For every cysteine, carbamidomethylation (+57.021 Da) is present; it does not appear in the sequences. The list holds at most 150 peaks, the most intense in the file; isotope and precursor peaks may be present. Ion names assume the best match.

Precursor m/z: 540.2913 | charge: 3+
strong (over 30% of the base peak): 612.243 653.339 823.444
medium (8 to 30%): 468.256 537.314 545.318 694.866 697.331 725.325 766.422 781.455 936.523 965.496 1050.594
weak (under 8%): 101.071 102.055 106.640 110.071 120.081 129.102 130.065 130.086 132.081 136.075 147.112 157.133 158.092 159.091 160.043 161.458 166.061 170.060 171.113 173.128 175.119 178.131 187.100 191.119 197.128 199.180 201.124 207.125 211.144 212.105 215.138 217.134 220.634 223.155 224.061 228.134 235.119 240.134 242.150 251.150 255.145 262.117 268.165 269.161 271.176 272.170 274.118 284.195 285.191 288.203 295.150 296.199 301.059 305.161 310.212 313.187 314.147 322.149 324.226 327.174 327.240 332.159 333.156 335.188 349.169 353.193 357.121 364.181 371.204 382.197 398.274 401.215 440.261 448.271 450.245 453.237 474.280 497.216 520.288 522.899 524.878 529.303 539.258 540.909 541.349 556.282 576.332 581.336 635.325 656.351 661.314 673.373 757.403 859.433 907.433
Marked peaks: [(147.112, "y_1"), (371.204, "y_3"), (468.256, "y_4"), (581.336, "y_5"), (781.455, "y_7"), (251.150, "b_2"), (497.216, "b_4"), (612.243, "b_5"), (725.325, "b_6"), (129.102, "y_1-H2O"), (130.086, "y_1-NH3"), (353.193, "y_3-H2O"), (450.245, "y_4-H2O"), (364.181, "b_3-H2O"), (907.433, "b_8-H2O"), (223.155, "a_2"), (697.331, "a_6"), (322.149, "int. PHS"), (324.226, "int. LIP"), (110.071, "imm(H)")]
Putative IDs:
#1 HLMDDIISLIPHSK | near certain, 99%
Chemical formula: C72H119N19O21S
Calculated mass: 1617.8549 Da
Cleavages seen: 9 of 13
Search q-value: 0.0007
Source protein: Brix domain-containing protein (PPAR00522_LOCUS21075, A0A7S0VNY4)
Protein positions: 55-68
Stretches of unproven order: H1-L2, M3-D4, S8-L9, H12-S13

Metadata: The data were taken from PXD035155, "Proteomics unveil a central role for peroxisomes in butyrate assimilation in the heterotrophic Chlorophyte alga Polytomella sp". Derived from Polytomella sp. SAG 198.80. Sample details: strain: SAG 198.80; material: cells; medium: HAP medium with acetate (1 gC/L); time: exponential growth phase. enzyme=trypsin. Acquisition instrument: Q Exactive HF.